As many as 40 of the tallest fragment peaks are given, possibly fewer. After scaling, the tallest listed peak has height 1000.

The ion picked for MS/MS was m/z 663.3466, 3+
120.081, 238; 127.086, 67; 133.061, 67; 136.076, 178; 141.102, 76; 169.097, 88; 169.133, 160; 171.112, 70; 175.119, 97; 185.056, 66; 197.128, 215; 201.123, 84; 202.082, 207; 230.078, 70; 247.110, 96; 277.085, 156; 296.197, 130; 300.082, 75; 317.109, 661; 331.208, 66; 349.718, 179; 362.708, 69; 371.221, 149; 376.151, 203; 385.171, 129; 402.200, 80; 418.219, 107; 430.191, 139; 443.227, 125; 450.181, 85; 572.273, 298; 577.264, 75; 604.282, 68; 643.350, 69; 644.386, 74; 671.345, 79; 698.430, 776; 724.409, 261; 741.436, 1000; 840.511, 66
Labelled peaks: y1 (175.119), y3 (331.208), y6 (644.386), y7 (741.436), y7(2+) (371.221), y8 (840.511), b2 (202.082), b3 (317.109), b4 (430.191), b5 (577.264), y7-NH3 (724.409), y7-NH3(2+) (362.708), b2-NH3 (185.056), b3-NH3 (300.082), a4 (402.200), PA-CO internal (141.102), PA internal (169.097), PV-CO internal (169.133), PV internal (197.128), ND internal (230.078), VM[+15.9949] internal (247.110), M[+15.9949]E internal (277.085), PVV internal (296.197), VM[+15.9949]E internal (376.151), PVVM[+15.9949]E internal (572.273), PVVM[+15.9949]EV internal (671.345), Imm-F (120.081)
Call: SNDLFPVVM[+15.9949]EVPAAK[+43.0058]VGR, 0.85
Modified residues: oxidation on M9 and carbamylation on K15 | Calculated monoisotopic mass: 1987.0197 Da | Mass error: -0.9 ppm | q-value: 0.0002 | Protein: RRM domain-containing protein (PTSG_00905, F2TXU0) | Order taken from the database: S1-N2, P6-E10, A13-K15, V16-G17

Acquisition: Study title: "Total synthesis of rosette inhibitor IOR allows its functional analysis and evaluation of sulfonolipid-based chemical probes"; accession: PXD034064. The protease here was trypsin.